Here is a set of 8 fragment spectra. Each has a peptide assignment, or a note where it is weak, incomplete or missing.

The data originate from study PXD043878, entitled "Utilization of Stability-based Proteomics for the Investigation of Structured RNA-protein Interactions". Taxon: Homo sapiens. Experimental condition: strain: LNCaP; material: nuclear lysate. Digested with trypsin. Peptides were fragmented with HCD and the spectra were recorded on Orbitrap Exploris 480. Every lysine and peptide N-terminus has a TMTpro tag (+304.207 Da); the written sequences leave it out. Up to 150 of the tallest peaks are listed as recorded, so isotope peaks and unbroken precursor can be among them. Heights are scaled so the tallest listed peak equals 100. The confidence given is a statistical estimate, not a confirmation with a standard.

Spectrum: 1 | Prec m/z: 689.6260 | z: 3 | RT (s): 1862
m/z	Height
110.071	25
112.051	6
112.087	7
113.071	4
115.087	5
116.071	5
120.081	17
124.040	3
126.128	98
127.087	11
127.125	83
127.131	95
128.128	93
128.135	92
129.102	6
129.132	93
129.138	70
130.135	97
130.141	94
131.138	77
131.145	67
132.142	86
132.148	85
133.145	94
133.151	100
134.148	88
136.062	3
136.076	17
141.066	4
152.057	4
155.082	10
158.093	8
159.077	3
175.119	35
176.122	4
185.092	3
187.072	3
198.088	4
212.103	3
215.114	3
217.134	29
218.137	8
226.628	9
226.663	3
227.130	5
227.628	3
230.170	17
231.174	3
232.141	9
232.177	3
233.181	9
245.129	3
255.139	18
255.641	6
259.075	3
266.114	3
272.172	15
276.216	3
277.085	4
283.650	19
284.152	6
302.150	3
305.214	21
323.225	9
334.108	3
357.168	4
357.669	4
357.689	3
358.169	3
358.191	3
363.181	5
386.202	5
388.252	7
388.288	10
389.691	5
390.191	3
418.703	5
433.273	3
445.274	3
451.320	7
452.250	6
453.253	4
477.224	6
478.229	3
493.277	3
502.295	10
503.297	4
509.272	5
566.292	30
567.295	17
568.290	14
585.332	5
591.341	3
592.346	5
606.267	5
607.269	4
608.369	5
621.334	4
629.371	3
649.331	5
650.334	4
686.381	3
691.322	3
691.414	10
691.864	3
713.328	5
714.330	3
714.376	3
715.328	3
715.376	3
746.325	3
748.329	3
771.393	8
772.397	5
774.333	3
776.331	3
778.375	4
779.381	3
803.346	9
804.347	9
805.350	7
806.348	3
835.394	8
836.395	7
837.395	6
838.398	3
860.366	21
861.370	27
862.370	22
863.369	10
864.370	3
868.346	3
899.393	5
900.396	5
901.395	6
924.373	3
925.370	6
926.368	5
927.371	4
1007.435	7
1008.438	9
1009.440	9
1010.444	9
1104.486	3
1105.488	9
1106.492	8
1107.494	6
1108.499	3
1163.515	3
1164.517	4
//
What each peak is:
ion	m/z
y1	175.119
y2	232.141
y3	363.181
y4	477.224
y5	606.267
y9	924.373
b2	493.277
b4	713.328
b6	899.393
y1-17	158.093
y2-17	215.114
y7-64	746.325
y8-64	803.346
y9-64	860.366
y10-64	1007.435
y11-64	1104.486
Imm-R-17	112.087
Imm-F	120.081
tag ion	305.214
tag reporter	126.128
tag reporter	127.125
tag reporter	127.131
tag reporter	128.128
tag reporter	128.135
tag reporter	129.132
tag reporter	129.138
tag reporter	130.135
tag reporter	130.141
tag reporter	131.138
tag reporter	131.145
tag reporter	132.142
tag reporter	132.148
tag reporter	133.145
tag reporter	133.151
tag reporter	134.148
y1 13C	176.122
y4 13C	478.229
b4 13C	714.330
y8-64 13C	804.347
y8-64 13C2	805.350
y8-64 13C3	806.348
b6 13C	900.396
b6 13C2	901.395
Possible identities:
#1 MGGM[Dioxidation]EGPFGGGM[Oxidation]ENMGR	35%
#2 none of these	65%

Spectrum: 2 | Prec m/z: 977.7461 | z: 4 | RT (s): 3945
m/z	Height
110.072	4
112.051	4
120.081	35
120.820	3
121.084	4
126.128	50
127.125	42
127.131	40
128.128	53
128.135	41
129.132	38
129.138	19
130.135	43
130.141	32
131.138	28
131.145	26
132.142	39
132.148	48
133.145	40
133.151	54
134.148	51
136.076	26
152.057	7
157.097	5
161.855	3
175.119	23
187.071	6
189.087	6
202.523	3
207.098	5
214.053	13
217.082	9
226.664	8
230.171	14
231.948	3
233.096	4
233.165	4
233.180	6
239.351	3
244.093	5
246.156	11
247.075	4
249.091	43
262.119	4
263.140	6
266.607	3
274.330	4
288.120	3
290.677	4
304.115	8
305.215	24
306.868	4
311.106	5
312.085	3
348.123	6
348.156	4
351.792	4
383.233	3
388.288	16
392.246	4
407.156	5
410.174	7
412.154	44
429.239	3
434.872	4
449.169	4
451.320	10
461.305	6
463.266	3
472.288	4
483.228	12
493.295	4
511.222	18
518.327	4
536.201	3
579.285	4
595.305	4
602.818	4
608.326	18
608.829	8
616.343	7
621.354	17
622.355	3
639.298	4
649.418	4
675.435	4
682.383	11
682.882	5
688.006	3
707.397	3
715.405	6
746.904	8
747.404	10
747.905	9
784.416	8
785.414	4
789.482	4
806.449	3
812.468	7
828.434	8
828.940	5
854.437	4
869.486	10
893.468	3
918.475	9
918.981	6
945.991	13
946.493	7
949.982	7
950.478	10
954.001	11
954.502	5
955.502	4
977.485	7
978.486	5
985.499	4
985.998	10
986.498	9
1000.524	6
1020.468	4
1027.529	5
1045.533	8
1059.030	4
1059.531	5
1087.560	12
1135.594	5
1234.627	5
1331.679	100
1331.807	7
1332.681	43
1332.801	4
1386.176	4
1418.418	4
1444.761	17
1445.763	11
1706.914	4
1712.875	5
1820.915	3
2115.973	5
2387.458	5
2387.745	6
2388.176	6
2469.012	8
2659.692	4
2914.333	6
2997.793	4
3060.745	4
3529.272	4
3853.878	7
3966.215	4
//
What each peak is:
ion	m/z
y2	207.098
b1	392.246
b2	493.295
b3	621.354
b4	784.416
b6^2+	682.383
b7^2+	746.904
b8^2+	828.434
b10^2+	949.982
b11^2+	985.499
b12^2+	1059.030
y2-18	189.087
y3-18	304.115
y5-18	536.201
Imm-F	120.081
Imm-Y	136.076
tag ion	305.215
tag reporter	126.128
tag reporter	127.125
tag reporter	127.131
tag reporter	128.128
tag reporter	128.135
tag reporter	129.132
tag reporter	129.138
tag reporter	130.135
tag reporter	130.141
tag reporter	131.138
tag reporter	131.145
tag reporter	132.142
tag reporter	132.148
tag reporter	133.145
tag reporter	133.151
tag reporter	134.148
Imm-F 13C	121.084
b3 13C	622.355
b6^2+ 13C	682.882
b7^2+ 13C	747.404
b7^2+ 13C2	747.905
b4 13C	785.414
b8^2+ 13C	828.940
b10^2+ 13C	950.478
b11^2+ 13C	985.998
b11^2+ 13C2	986.498
b12^2+ 13C	1059.531
Possible identities:
#1 STQYM[Oxidation]KEYQDAFLFNELKGETMDTS as its M+3 isotope	85%
#2 STQYM[Oxidation]KEYQDAFLFN[Deamidated]ELKGETMDTS as its M+2 isotope	5%

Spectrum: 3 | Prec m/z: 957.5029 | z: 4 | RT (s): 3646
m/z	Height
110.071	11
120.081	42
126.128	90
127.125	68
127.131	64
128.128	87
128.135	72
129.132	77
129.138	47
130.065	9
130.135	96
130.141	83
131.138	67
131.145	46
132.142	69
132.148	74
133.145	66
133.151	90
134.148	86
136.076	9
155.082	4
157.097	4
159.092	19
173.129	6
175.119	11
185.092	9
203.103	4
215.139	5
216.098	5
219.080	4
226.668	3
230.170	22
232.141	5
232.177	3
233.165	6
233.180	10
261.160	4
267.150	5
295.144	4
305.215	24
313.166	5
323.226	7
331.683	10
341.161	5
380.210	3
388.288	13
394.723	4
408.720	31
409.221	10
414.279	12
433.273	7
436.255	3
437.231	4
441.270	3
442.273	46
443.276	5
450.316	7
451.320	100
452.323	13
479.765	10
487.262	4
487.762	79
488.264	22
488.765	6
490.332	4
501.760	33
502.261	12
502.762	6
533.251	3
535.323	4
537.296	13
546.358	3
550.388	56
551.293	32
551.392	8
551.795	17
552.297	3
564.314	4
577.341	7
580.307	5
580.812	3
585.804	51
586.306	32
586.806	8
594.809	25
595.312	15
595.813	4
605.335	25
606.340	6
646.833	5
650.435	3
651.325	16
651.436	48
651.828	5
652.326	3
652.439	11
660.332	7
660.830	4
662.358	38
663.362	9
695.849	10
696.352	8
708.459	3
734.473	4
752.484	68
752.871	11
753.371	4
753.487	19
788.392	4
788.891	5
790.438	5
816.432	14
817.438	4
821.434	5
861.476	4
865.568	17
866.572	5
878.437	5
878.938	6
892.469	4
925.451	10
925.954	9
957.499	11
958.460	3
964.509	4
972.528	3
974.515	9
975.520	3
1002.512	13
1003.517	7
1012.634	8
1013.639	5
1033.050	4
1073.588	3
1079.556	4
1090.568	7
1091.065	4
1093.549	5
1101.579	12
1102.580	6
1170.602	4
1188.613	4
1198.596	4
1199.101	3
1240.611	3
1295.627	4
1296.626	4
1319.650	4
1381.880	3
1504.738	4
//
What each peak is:
ion	m/z
y1	451.320
y2	550.388
y3	651.436
y4	752.484
y5	865.568
y6	1012.634
b1	442.273
b2	605.335
b3	662.358
b3^2+	331.683
b4^2+	380.210
b5	816.432
b5^2+	408.720
b6	1002.512
b6^2+	501.760
b7	1101.579
b7^2+	551.293
b8	1188.613
b8^2+	594.809
b9	1319.650
b9^2+	660.332
b10^2+	695.849
b11	1504.738
b11^2+	752.871
b12^2+	788.392
b14^2+	1033.050
b15^2+	1090.568
b17^2+	1198.596
y4-18	734.473
b8-18	1170.602
b8-18^2+	585.804
b9-18^2+	651.325
a1	414.279
a2	577.341
a6	974.515
a7	1073.588
internal GP	155.082
internal TT-18	185.092
internal TT	203.103
internal IT	215.139
internal SQ	216.098
internal SM	219.080
internal FI-28	233.165
internal FI	261.160
internal FF-28	267.150
internal FF	295.144
internal PGW	341.161
internal GK	490.332
Imm-H	110.071
Imm-F	120.081
Imm-Y	136.076
Imm-W	159.092
tag ion	305.215
tag reporter	126.128
tag reporter	127.125
tag reporter	127.131
tag reporter	128.128
tag reporter	128.135
tag reporter	129.132
tag reporter	129.138
tag reporter	130.135
tag reporter	130.141
tag reporter	131.138
tag reporter	131.145
tag reporter	132.142
tag reporter	132.148
tag reporter	133.145
tag reporter	133.151
tag reporter	134.148
b5^2+ 13C	409.221
b1 13C	443.276
y1 13C	452.323
b6^2+ 13C	502.261
b6^2+ 13C2	502.762
y2 13C	551.392
b7^2+ 13C	551.795
b7^2+ 13C2	552.297
b8-18^2+ 13C	586.306
b8-18^2+ 13C2	586.806
b8^2+ 13C	595.312
b8^2+ 13C2	595.813
b2 13C	606.340
b9-18^2+ 13C	651.828
b9-18^2+ 13C2	652.326
y3 13C	652.439
b9^2+ 13C	660.830
b3 13C	663.362
b10^2+ 13C	696.352
b11^2+ 13C	753.371
y4 13C	753.487
b12^2+ 13C	788.891
b5 13C	817.438
y5 13C	866.572
a6 13C	975.520
b6 13C	1003.517
y6 13C	1013.639
b15^2+ 13C	1091.065
b7 13C	1102.580
b17^2+ 13C	1199.101
Possible identities:
#1 HYGPGWVSMANAGKDTN[Deamidated]GSQFFITTVK	85%
#2 none of these	15%

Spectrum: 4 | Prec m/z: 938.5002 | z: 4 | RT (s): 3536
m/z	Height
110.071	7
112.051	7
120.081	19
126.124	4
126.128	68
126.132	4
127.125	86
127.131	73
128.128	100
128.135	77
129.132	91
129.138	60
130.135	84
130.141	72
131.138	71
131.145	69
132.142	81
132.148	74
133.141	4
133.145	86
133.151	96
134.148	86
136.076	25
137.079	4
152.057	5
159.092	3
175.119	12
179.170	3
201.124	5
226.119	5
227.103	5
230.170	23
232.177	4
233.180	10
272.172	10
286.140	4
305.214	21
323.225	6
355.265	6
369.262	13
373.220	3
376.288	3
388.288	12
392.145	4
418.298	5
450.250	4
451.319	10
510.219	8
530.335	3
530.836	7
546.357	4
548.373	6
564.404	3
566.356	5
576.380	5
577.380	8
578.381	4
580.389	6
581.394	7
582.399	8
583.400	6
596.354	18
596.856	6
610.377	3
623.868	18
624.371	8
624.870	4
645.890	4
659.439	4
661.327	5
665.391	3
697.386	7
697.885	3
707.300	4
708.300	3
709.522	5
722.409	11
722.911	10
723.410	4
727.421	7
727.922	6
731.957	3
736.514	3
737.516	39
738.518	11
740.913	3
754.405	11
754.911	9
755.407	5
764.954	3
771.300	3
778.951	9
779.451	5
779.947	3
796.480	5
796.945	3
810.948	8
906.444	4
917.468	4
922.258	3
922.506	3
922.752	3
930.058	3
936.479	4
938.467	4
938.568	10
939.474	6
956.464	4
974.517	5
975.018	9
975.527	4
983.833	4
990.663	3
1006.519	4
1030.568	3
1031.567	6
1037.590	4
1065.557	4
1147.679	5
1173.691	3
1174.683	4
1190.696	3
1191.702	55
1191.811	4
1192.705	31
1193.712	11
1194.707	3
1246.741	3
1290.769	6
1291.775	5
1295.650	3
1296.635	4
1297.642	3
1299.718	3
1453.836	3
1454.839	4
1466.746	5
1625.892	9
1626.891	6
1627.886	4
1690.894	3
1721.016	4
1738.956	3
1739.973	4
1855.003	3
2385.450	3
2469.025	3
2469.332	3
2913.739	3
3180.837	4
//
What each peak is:
ion	m/z
y1	175.119
y2	272.172
y3	373.220
y8	1191.702
y8^2+	596.354
y9	1290.769
y9^2+	645.890
y10	1453.836
y10^2+	727.421
y12	1625.892
y13	1738.956
y16^2+	1065.557
b1	737.516
b1^2+	369.262
b4^2+	530.836
b5^2+	566.356
b6^2+	623.868
b7^2+	697.386
b8^2+	754.405
b9^2+	810.948
b12^2+	1006.519
y8-18	1173.691
y8-17	1174.683
a1	709.522
p-64^4+	922.258
internal PE	227.103
internal DIG	286.140
internal FED	392.145
internal PPEAD	510.219
Imm-F	120.081
Imm-Y	136.076
tag ion	305.214
tag reporter	126.124
tag reporter	126.128
tag reporter	126.132
tag reporter	127.125
tag reporter	127.131
tag reporter	128.128
tag reporter	128.135
tag reporter	129.132
tag reporter	129.138
tag reporter	130.135
tag reporter	130.141
tag reporter	131.138
tag reporter	131.145
tag reporter	132.142
tag reporter	132.148
tag reporter	133.141
tag reporter	133.145
tag reporter	133.151
tag reporter	134.148
Imm-Y 13C	137.079
y8^2+ 13C	596.856
b6^2+ 13C	624.371
b6^2+ 13C2	624.870
b7^2+ 13C	697.885
y10^2+ 13C	727.922
b1 13C	738.518
b8^2+ 13C	754.911
b8^2+ 13C2	755.407
p-64^4+ 13C	922.506
p-64^4+ 13C2	922.752
y8 13C	1192.705
y8 13C2	1193.712
y8 13C3	1194.707
y9 13C	1291.775
y10 13C	1454.839
y12 13C	1626.891
y12 13C2	1627.886
y13 13C	1739.973
Possible identities:
#1 KPPEADM[Oxidation]NIFEDIGDYVPSTTKTPR as its M+1 isotope	99%

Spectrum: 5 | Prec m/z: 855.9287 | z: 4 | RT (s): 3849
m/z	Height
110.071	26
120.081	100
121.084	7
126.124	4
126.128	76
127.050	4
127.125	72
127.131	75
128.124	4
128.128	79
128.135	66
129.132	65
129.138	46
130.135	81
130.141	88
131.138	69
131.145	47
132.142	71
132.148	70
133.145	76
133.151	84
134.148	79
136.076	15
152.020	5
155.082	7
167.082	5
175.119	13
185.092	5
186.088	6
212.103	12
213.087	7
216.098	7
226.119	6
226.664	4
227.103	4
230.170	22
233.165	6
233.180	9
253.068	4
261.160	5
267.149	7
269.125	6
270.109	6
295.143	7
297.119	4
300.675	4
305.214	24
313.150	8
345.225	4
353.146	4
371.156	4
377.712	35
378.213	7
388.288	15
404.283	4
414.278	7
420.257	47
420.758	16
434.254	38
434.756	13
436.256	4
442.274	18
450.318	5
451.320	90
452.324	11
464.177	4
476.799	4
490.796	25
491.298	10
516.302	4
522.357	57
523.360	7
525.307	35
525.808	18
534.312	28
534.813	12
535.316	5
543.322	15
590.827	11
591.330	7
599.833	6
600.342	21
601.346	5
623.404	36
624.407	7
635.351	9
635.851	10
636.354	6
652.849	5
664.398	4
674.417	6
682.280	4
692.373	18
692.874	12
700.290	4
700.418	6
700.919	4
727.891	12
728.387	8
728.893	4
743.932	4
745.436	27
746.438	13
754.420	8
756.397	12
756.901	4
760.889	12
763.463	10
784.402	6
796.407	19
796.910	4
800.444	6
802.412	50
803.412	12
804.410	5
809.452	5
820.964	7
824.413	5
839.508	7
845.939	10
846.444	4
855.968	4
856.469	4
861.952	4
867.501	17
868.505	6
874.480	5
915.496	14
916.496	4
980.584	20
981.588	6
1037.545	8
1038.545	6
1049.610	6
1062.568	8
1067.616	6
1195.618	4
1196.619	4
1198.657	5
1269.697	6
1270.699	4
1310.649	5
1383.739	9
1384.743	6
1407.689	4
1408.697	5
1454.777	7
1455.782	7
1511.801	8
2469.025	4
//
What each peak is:
ion	m/z
y1	451.320
b1	442.274
b2	543.322
b3	600.342
b3^2+	300.675
b5	754.420
b5^2+	377.712
b6	867.501
b6^2+	434.254
b7	980.584
b7^2+	490.796
b8	1067.616
b8^2+	534.312
b9	1198.657
b9^2+	599.833
b10	1269.697
b10^2+	635.351
b11	1383.739
b11^2+	692.373
b2-18	525.307
b8-18	1049.610
b9-18^2+	590.827
a1	414.278
a6	839.508
internal GP	155.082
internal AN	186.088
internal GPG	212.103
internal NT	216.098
internal FL-28	233.165
internal FL	261.160
internal FF-28	267.149
internal FF	295.143
internal TGPG	313.150
Imm-H	110.071
Imm-F	120.081
tag ion	305.214
tag reporter	126.124
tag reporter	126.128
tag reporter	127.125
tag reporter	127.131
tag reporter	128.124
tag reporter	128.128
tag reporter	128.135
tag reporter	129.132
tag reporter	129.138
tag reporter	130.135
tag reporter	130.141
tag reporter	131.138
tag reporter	131.145
tag reporter	132.142
tag reporter	132.148
tag reporter	133.145
tag reporter	133.151
tag reporter	134.148
Imm-F 13C	121.084
b5^2+ 13C	378.213
b6^2+ 13C	434.756
y1 13C	452.324
b7^2+ 13C	491.298
b8^2+ 13C	534.813
b8^2+ 13C2	535.316
b9-18^2+ 13C	591.330
b3 13C	601.346
b10^2+ 13C	635.851
b10^2+ 13C2	636.354
b11^2+ 13C	692.874
b6 13C	868.505
b7 13C	981.588
b10 13C	1270.699
b11 13C	1384.743
Possible identities:
#1 HTGPGLLSMANSGP[Oxidation]NTNGSQFFLTCDK as its M+2 isotope	90%

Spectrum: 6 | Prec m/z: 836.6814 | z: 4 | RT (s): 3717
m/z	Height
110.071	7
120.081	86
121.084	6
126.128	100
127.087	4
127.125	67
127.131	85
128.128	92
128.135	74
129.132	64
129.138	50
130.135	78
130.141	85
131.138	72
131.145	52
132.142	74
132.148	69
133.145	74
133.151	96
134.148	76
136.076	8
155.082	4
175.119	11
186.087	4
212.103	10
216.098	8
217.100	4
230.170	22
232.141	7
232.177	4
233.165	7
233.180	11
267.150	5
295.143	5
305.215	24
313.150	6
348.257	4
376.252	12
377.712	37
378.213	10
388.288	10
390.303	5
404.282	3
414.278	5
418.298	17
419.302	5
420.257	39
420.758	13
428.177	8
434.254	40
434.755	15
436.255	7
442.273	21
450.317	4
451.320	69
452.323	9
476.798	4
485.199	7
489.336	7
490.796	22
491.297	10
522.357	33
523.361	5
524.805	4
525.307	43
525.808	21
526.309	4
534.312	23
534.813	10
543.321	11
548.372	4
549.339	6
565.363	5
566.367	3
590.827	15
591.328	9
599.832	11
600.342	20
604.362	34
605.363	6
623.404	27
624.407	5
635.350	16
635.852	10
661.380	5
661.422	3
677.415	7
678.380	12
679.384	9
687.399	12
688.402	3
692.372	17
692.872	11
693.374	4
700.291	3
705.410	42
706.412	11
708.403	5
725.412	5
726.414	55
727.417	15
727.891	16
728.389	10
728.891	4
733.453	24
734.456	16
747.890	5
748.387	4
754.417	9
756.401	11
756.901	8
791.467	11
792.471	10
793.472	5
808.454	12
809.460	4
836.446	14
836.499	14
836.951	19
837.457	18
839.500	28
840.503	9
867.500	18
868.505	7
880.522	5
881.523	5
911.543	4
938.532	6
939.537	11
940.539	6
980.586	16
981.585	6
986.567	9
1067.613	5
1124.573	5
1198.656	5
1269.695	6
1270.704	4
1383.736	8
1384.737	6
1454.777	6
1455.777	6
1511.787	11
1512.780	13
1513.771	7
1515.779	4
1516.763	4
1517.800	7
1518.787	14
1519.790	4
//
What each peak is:
ion	m/z
y1	451.320
y2	522.357
y3	623.404
y4	726.414
y5	839.500
y5^2+	420.257
y6	986.567
b1	442.273
b2	543.321
b3	600.342
b5	754.417
b5^2+	377.712
b6	867.500
b6^2+	434.254
b7	980.586
b7^2+	490.796
b8	1067.613
b8^2+	534.312
b9	1198.656
b9^2+	599.832
b10	1269.695
b10^2+	635.350
b11	1383.736
b11^2+	692.372
b12	1454.777
b12^2+	727.891
b13	1511.787
b13^2+	756.401
y4-18	708.403
b2-18	525.307
b9-18^2+	590.827
b13-17^2+	747.890
a1	414.278
internal GP-28	127.087
internal GP	155.082
internal AN	186.087
internal PN	212.103
internal NT	216.098
internal IC	217.100
internal FF-28	267.150
internal FF	295.143
internal PNT	313.150
internal PNTN[Deamidated]	428.177
internal PNTN[Deamidated]G	485.199
Imm-H	110.071
Imm-F	120.081
tag ion	305.215
tag reporter	126.128
tag reporter	127.125
tag reporter	127.131
tag reporter	128.128
tag reporter	128.135
tag reporter	129.132
tag reporter	129.138
tag reporter	130.135
tag reporter	130.141
tag reporter	131.138
tag reporter	131.145
tag reporter	132.142
tag reporter	132.148
tag reporter	133.145
tag reporter	133.151
tag reporter	134.148
Imm-F 13C	121.084
b5^2+ 13C	378.213
y5^2+ 13C	420.758
b6^2+ 13C	434.755
y1 13C	452.323
b7^2+ 13C	491.297
y2 13C	523.361
b2-18 13C	526.309
b8^2+ 13C	534.813
b9-18^2+ 13C	591.328
y3 13C	624.407
b10^2+ 13C	635.852
b11^2+ 13C	692.872
b11^2+ 13C2	693.374
y4 13C	727.417
b12^2+ 13C	728.389
b12^2+ 13C2	728.891
b13-17^2+ 13C	748.387
b13^2+ 13C	756.901
y5 13C	840.503
b6 13C	868.505
b7 13C	981.585
b10 13C	1270.704
b11 13C	1384.737
b12 13C	1455.777
b13 13C	1512.780
b13 13C2	1513.771
Possible identities:
#1 HTGPGILSMANAGPNTN[Deamidated]GSQFFICTAK	65%
#2 HTGPGILSMANAGPNTNGSQFFICTAK as its M+1 isotope	10%
#3 HTGPGILSMANAGPN[Deamidated]TNGSQFFICTAK	10%
#4 none of these	15%

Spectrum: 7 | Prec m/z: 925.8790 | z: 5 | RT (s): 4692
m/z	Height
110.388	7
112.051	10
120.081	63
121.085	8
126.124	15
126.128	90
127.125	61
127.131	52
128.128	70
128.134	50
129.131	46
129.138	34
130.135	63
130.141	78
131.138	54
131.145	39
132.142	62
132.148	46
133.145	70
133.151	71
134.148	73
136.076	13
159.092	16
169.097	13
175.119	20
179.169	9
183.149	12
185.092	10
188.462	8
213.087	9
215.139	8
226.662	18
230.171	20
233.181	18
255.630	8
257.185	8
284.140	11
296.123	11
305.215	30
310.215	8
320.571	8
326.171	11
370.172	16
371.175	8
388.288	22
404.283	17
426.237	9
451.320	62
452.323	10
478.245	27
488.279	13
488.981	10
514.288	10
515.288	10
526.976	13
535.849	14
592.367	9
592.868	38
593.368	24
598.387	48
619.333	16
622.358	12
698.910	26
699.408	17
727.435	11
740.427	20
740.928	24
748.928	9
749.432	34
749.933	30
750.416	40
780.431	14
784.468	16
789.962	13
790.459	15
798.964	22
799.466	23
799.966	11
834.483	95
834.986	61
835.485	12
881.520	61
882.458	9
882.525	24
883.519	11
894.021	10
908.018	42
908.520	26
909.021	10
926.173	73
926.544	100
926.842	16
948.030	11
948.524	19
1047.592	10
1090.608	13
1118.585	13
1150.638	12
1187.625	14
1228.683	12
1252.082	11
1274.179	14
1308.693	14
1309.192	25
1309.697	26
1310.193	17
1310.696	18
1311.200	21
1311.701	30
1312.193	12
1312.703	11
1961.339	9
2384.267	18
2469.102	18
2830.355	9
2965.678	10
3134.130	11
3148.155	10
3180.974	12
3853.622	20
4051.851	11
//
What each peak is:
ion	m/z
y1	451.320
y2	598.387
y3	784.468
y4	881.520
b4^2+	535.849
b5^2+	592.868
b7^2+	698.910
b8^2+	749.432
b9^2+	798.964
b10^2+	834.483
b11^2+	908.018
b8-18^2+	740.427
b9-18^2+	789.962
b9-17^2+	790.459
internal PS	185.092
internal PD	213.087
internal PW	284.140
internal VPI	310.215
internal PSAN	370.172
Imm-F	120.081
Imm-Y	136.076
Imm-W	159.092
tag ion	305.215
tag reporter	126.124
tag reporter	126.128
tag reporter	127.125
tag reporter	127.131
tag reporter	128.128
tag reporter	128.134
tag reporter	129.131
tag reporter	129.138
tag reporter	130.135
tag reporter	130.141
tag reporter	131.138
tag reporter	131.145
tag reporter	132.142
tag reporter	132.148
tag reporter	133.145
tag reporter	133.151
tag reporter	134.148
Imm-F 13C	121.085
internal PSAN 13C	371.175
y1 13C	452.323
b5^2+ 13C	593.368
b7^2+ 13C	699.408
b8-18^2+ 13C	740.928
b8^2+ 13C	749.933
b9^2+ 13C	799.466
b9^2+ 13C2	799.966
b10^2+ 13C	834.986
b10^2+ 13C2	835.485
y4 13C	882.525
b11^2+ 13C	908.520
b11^2+ 13C2	909.021
Possible identities:
#1 KIGYNPDTVAFVPISGWN[Deamidated]GDNM[Oxidation]LEPSANMPWFK	40%
#2 KIGYNPDTVAFVPISGWNGDNMLEPSANM[Oxidation]PWFK as its M+1 isotope	20%
#3 KIGYNPDTVAFVPISGWNGDNM[Oxidation]LEPSANMPWFK as its M+1 isotope	15%
#4 KIGYNPDTVAFVPISGWNGDN[Deamidated]M[Oxidation]LEPSANMPWFK	10%
#5 none of these	15%

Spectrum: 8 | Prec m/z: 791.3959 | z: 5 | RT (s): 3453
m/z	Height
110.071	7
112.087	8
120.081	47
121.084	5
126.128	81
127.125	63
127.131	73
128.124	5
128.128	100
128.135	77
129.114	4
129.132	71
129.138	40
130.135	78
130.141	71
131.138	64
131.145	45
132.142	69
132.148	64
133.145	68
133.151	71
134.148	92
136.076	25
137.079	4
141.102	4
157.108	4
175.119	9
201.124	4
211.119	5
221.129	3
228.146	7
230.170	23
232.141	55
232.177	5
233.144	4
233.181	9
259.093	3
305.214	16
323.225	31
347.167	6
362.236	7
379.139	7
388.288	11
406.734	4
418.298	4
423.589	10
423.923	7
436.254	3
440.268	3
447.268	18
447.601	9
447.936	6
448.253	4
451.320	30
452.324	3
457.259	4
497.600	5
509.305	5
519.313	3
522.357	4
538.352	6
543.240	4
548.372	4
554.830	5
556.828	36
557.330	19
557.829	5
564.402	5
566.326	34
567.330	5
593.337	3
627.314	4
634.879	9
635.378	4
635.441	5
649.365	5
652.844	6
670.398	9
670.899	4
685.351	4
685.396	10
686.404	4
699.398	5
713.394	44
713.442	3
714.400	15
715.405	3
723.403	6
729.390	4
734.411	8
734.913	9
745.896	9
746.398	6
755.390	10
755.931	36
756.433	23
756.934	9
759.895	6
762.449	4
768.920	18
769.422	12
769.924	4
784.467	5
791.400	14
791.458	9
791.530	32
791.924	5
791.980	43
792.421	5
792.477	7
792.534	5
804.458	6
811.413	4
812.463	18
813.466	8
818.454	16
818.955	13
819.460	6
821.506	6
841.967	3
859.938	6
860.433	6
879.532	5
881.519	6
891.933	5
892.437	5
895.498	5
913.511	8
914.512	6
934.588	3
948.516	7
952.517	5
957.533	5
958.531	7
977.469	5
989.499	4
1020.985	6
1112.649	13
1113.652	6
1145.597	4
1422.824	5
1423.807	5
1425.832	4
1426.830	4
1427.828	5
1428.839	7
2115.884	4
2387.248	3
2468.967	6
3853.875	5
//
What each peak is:
ion	m/z
y1	175.119
y2	232.141
y3	347.167
b1	362.236
b2	509.305
b3	566.326
b4	713.394
b5	812.463
b6	913.511
y1-18	157.108
b6-18	895.498
a4	685.396
a5	784.467
p^5+	791.400
Imm-R-17	112.087
Imm-F	120.081
Imm-R	129.114
tag ion	305.214
tag reporter	126.128
tag reporter	127.125
tag reporter	127.131
tag reporter	128.124
tag reporter	128.128
tag reporter	128.135
tag reporter	129.132
tag reporter	129.138
tag reporter	130.135
tag reporter	130.141
tag reporter	131.138
tag reporter	131.145
tag reporter	132.142
tag reporter	132.148
tag reporter	133.145
tag reporter	133.151
tag reporter	134.148
Imm-F 13C	121.084
y2 13C	233.144
b3 13C	567.330
a4 13C	686.404
b4 13C	714.400
b4 13C2	715.405
b5 13C	813.466
b6 13C	914.512
Possible identities:
#1 GFGFVTFENIDDAKDAM[Oxidation]MAMN[Deamidated]GKSVDGR	40%
#2 GFGFVTFEN[Deamidated]IDDAKDAM[Oxidation]MAMNGKSVDGR	15%
#3 GFGFVTFENIDDAKDAMMAM[Oxidation]NGKSVDGR as its M+1 isotope	15%
#4 GFGFVTFENIDDAKDAMM[Oxidation]AMNGKSVDGR as its M+1 isotope	10%
#5 none of these	20%